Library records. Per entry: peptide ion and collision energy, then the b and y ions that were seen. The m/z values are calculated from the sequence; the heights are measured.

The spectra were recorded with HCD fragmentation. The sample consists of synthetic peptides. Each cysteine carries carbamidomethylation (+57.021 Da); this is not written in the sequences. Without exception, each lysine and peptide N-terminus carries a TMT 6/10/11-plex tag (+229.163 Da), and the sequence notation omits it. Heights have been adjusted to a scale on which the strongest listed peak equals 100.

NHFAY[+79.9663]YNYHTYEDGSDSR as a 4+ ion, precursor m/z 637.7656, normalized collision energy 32
(175.119 7) "y1"
(241.140 28) "b2²⁺"
(262.151 100) "y2"
(314.674 36) "b3²⁺"
(344.213 14) "b1"
(350.192 25) "b4²⁺"
(471.707 33) "b5²⁺"
(481.272 89) "b2"
(507.217 17) "b9³⁺"
(521.231 36) "y5"
(540.899 24) "b10³⁺"
(553.239 10) "b6²⁺"
(583.739 5) "y10²⁺"
(610.260 47) "b7²⁺"
(628.340 11) "b3"
(636.258 25) "y6"
(665.271 5) "y11²⁺"
(676.610 7) "b13³⁺"
(689.930 12) "y16³⁺"
(691.792 18) "b8²⁺"
(762.970 11) "b16³⁺"
(765.301 29) "y7"
(803.824 7) "y13²⁺"
(810.845 4) "b10²⁺"
(925.339 13) "y14²⁺"
(928.364 33) "y8"
(942.407 25) "b5"
(960.857 17) "y15²⁺"
(1029.412 27) "y9"
(1034.391 4) "y16²⁺"
(1166.471 5) "y10"

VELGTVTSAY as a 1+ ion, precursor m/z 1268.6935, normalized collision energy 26
(329.239 13) "b1"
(441.198 2) "y4"
(458.281 28) "b2"
(571.365 39) "b3"
(628.387 17) "b4"
(729.434 49) "b5"
(811.420 3) "y8"
(828.503 100) "b6"
(929.551 67) "b7"
(940.462 7) "y9"
(1016.583 57) "b8"
(1087.620 83) "b9"

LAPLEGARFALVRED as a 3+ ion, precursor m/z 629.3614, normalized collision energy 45
(134.045 6) "y1"
(263.087 2) "y2"
(343.254 46) "b1"
(414.291 100) "b2"
(419.188 7) "y3"
(503.277 3) "y8²⁺"
(511.344 6) "b3"
(518.257 8) "y4"
(519.319 10) "b8²⁺"
(567.307 18) "y10²⁺"
(592.853 5) "b9²⁺"
(624.428 24) "b4"
(628.372 20) "b10²⁺"
(631.341 10) "y5"
(684.914 15) "b11²⁺"
(702.378 17) "y6"
(734.448 7) "b12²⁺"
(736.896 8) "y13²⁺"
(753.471 12) "b5"
(772.415 11) "y14²⁺"
(810.492 6) "b6"
(849.446 21) "y7"
(881.529 3) "b7"

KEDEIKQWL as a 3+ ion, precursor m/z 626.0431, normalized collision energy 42
(132.102 4) "y1"
(294.218 6) "b1²⁺"
(318.181 5) "y2"
(358.739 11) "b2²⁺"
(416.252 100) "b3²⁺"
(480.774 42) "b4²⁺"
(523.316 14) "y6²⁺"
(537.316 14) "b5²⁺"
(587.428 5) "b1"
(715.945 10) "b6²⁺"
(779.974 9) "b7²⁺"
(803.498 16) "y4"
(831.498 16) "b3"
(916.582 4) "y5"
(960.540 14) "b4"
(1045.624 12) "y6"
(1073.624 6) "b5"
(1160.651 4) "y7"
(1289.694 3) "y8"

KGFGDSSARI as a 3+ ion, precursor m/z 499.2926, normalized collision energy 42
(132.102 6) "y1"
(288.203 4) "y2"
(294.218 11) "b1²⁺"
(322.728 11) "b2²⁺"
(359.240 5) "y3"
(396.263 9) "b3²⁺"
(424.773 9) "b4²⁺"
(482.287 100) "b5²⁺"
(525.803 29) "b6²⁺"
(533.304 49) "y5"
(569.319 39) "b7²⁺"
(587.428 3) "b1"
(604.837 20) "b8²⁺"
(648.331 3) "y6"
(705.353 8) "y7"
(852.421 2) "y8"
(909.442 9) "y9"

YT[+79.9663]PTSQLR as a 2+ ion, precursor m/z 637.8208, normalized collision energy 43
(175.119 100) "y1"
(288.203 8) "y2"
(393.234 30) "b1"
(416.262 8) "y3"
(503.294 7) "y4"
(701.394 44) "y6"

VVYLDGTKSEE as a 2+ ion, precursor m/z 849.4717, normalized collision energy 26
(329.239 59) "b1"
(428.307 51) "b2"
(591.370 29) "b3"
(667.908 29) "b8²⁺"
(685.356 2) "y10²⁺"
(704.454 21) "b4"
(711.424 18) "b9²⁺"
(721.393 7) "y4"
(775.945 50) "b10²⁺"
(819.481 90) "b5"
(822.441 4) "y5"
(876.503 3) "b6"
(879.462 100) "y6"
(977.551 4) "b7"
(994.489 30) "y7"
(1107.573 22) "y8"
(1270.636 41) "y9"
(1369.705 46) "y10"

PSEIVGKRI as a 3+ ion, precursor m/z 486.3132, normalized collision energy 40
(132.102 6) "y1"
(288.203 8) "y2"
(327.223 3) "b1"
(351.745 5) "y4²⁺"
(401.279 24) "y5²⁺"
(414.255 13) "b2"
(457.821 26) "y6²⁺"
(543.298 100) "b3"
(565.858 5) "y8²⁺"
(585.368 26) "b7²⁺"
(656.382 50) "b4"
(702.482 6) "y4"
(755.450 7) "b5"
(801.551 6) "y5"
(1130.709 4) "y8"

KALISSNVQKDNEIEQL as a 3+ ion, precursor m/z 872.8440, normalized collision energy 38
(132.102 10) "y1"
(260.160 12) "y2"
(294.218 9) "b1²⁺"
(329.736 34) "b2²⁺"
(386.278 94) "b3²⁺"
(442.820 57) "b4²⁺"
(486.336 45) "b5²⁺"
(529.852 36) "b6²⁺"
(586.874 100) "b7²⁺"
(587.428 12) "b1"
(636.408 34) "b8²⁺"
(658.465 22) "b2"
(771.549 28) "b3"
(879.066 13) "b10²⁺"
(884.633 23) "b4"
(936.580 31) "b11²⁺"
(971.665 10) "b5"
(993.601 21) "b12²⁺"
(1058.122 50) "b13²⁺"
(1114.665 11) "b14²⁺"
(1172.740 22) "b7"
(1179.186 14) "b15²⁺"
(1217.657 5) "y8"
(1271.809 8) "b8"
(1345.716 6) "y9"
(1399.867 5) "b9"

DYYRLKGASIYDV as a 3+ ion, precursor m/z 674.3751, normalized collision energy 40
(118.086 45) "y1"
(233.113 79) "y2"
(345.197 100) "b1"
(396.177 9) "y3"
(414.216 28) "b4²⁺"
(508.260 43) "b2"
(509.261 11) "y4"
(649.387 9) "b6²⁺"
(671.324 26) "b3"
(713.416 34) "b8²⁺"
(756.932 91) "b9²⁺"
(757.432 66) "y11²⁺"
(813.474 28) "b10²⁺"
(827.425 6) "b4"
(838.964 32) "y12²⁺"
(895.006 9) "b11²⁺"
(940.509 11) "b5"
(952.520 11) "b12²⁺"
(1194.693 4) "y9"

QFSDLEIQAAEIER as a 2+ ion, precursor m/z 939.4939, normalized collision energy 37
(175.119 73) "y1"
(304.162 9) "y2"
(358.229 100) "b1"
(417.246 33) "y3"
(505.297 28) "b2"
(546.288 6) "y4"
(592.329 11) "b3"
(617.325 10) "y5"
(688.362 11) "y6"
(707.356 73) "b4"
(816.421 11) "y7"
(820.440 19) "b5"
(929.505 25) "y8"
(949.483 58) "b6"
(1058.548 10) "y9"
(1062.567 19) "b7"
(1171.632 37) "y10"
(1190.625 9) "b8"
(1261.663 5) "b9"
(1286.659 6) "y11"
(1332.700 3) "b10"
(1373.691 11) "y12"
(1461.742 4) "b11"
(1520.759 9) "y13"
(1703.869 1) "b13"

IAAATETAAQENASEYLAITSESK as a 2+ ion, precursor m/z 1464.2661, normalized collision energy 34
(343.254 44) "b1"
(376.276 24) "y1"
(414.291 46) "b2"
(463.308 41) "y2"
(485.328 47) "b3"
(556.366 48) "b4"
(592.350 18) "y3"
(657.413 29) "b5"
(679.382 40) "y4"
(780.430 100) "y5"
(786.456 64) "b6"
(887.504 50) "b7"
(893.514 49) "y6"
(958.541 51) "b8"
(964.551 62) "y7"
(1029.578 52) "b9"
(1077.635 27) "y8"
(1157.636 25) "b10"
(1240.699 29) "y9"
(1286.679 20) "b11"
(1369.741 14) "y10"
(1400.722 16) "b12"
(1456.773 25) "y11"
(1471.759 14) "b13"
(1527.810 10) "y12"
(1641.853 14) "y13"
(1770.896 9) "y14"

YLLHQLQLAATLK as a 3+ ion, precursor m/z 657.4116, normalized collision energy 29
(376.276 29) "y1"
(378.734 32) "b4²⁺"
(393.234 6) "b1"
(442.763 100) "b5²⁺"
(487.316 4) "y7²⁺"
(489.360 16) "y2"
(499.305 37) "b6²⁺"
(506.318 16) "b2"
(563.335 43) "b7²⁺"
(590.407 24) "y3"
(619.402 47) "b3"
(619.877 13) "b8²⁺"
(655.395 6) "b9²⁺"
(661.445 35) "y4"